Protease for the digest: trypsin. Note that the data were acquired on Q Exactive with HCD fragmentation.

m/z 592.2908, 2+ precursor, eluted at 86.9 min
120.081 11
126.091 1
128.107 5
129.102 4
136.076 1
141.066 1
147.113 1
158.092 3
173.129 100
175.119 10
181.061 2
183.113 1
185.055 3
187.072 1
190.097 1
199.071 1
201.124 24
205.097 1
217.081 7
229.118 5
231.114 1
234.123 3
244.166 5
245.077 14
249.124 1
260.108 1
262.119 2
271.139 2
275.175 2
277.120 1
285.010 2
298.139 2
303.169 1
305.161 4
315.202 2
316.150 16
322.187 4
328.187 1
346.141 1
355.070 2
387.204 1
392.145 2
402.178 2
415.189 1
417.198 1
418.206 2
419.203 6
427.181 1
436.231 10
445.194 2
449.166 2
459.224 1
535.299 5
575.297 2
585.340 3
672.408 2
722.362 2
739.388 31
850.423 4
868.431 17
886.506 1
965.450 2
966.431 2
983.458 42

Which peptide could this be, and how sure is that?
SLDEFGVNFR
Estimated confidence: secure, 99%

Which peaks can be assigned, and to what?
120.081	imm. F
158.092	y1-NH3
173.129	a2
175.119	y1
183.113	b2-H2O
201.124	b2
205.097	internal-FG
217.081	internal-DE-CO
229.118	internal-LD
234.123	internal-NF-CO
245.077	internal-DE
249.124	internal-EF-CO
262.119	internal-NF
271.139	internal-GVN
277.120	internal-EF
298.139	b3-H2O
305.161	y2-NH3
316.150	b3
322.187	y2
392.145	internal-DEF
417.198	a4
418.206	internal-FGVN
419.203	y3-NH3
427.181	b4-H2O
436.231	y3
445.194	b4
449.166	internal-DEFG
535.299	y4
575.297	y5-NH3
722.362	y6-NH3
739.388	y6
850.423	y7-H2O
868.431	y7
965.450	y8-H2O
966.431	y8-NH3
983.458	y8

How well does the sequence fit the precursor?
Expected m/z 592.2907; deviation +0.1 ppm.